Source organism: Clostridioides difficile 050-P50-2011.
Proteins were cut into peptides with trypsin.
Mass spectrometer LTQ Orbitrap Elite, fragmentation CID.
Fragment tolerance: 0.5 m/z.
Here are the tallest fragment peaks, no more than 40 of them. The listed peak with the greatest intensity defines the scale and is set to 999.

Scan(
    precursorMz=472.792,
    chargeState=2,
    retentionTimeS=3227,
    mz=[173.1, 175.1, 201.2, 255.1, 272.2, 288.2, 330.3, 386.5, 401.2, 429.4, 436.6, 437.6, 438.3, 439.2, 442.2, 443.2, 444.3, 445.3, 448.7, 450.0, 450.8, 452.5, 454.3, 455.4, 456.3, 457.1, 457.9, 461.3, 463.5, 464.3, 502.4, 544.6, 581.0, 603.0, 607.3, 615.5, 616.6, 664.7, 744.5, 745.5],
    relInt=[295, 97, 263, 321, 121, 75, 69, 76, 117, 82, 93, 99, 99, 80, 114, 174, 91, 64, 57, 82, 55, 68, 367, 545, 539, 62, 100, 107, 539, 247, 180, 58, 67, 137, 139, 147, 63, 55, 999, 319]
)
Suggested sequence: TVELTILR (prob. 99%)
Share of listed intensity explained: 46%; Bonds covered: 6 of 7; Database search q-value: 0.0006
Ions assigned:
173.1 → a2
175.1 → y1
201.2 → b2
288.2 → y2
330.3 → b3
401.2 → y3
443.2 → b4
463.5 → p-H2O++
502.4 → y4
615.5 → y5
616.6 → y5 isotope
744.5 → y6
745.5 → y6 isotope